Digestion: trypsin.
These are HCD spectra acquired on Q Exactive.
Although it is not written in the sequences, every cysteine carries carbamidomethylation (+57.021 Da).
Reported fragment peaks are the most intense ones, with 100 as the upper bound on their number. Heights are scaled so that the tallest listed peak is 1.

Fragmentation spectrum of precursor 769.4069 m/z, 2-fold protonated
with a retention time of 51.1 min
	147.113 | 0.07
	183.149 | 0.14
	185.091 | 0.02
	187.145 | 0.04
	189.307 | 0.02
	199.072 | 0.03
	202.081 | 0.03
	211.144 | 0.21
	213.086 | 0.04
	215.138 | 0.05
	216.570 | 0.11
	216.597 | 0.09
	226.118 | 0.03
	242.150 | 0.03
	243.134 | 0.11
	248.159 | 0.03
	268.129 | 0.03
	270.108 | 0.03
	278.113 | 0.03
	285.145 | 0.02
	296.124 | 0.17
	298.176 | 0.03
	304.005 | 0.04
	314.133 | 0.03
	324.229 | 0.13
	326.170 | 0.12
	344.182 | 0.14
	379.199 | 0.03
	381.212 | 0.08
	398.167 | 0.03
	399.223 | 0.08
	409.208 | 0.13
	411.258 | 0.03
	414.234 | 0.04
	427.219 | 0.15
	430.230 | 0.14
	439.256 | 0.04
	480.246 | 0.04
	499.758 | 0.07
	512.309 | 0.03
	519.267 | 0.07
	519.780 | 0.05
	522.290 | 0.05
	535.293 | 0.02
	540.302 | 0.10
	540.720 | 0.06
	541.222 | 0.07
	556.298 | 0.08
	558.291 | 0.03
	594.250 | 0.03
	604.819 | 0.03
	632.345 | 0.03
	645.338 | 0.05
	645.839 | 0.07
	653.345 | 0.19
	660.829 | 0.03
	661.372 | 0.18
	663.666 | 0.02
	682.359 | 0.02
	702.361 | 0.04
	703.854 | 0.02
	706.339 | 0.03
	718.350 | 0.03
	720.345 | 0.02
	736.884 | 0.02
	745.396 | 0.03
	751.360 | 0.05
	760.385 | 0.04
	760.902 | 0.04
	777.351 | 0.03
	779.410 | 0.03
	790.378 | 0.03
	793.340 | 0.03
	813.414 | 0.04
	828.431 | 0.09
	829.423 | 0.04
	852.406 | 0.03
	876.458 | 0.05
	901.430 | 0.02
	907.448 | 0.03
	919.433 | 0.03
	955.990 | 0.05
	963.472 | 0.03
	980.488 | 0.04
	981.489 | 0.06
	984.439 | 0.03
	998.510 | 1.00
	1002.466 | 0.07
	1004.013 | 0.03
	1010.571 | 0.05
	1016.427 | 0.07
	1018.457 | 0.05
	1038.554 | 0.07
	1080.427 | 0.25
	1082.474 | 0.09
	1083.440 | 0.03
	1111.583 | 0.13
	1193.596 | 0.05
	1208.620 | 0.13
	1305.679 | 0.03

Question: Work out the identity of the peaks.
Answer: 147.113 (y1 +K) | 248.159 (y2 +T) | 379.199 (y3 +M) | 480.246 (y4 +T) | 998.510 (y9) | 499.758 (y9^2) | 1111.583 (y10 +L) | 556.298 (y10^2) | 661.372 (y12^2 +PL) | 314.133 (b3 +ESP) | 427.219 (b4 +L) | 540.302 (b5 +L) | 645.839 (b12^2) | 980.488 (y9-H2O) | 981.489 (y9-NH3) | 199.072 (b2-H2O) | 296.124 (b3-H2O) | 409.208 (b4-H2O) | 522.290 (b5-H2O) | 399.223 (a4) | 512.309 (a5) | 760.902 (parent-NH3^2) | 298.176 (internal-SPL) | 324.229 (internal-PLL) | 411.258 (internal-SPLL) | 519.267 (internal-PANHV)

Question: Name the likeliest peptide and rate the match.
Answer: ESPLLPANHVTMTK - 0.99

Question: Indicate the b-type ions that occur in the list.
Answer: b3, b4, b5 and b12.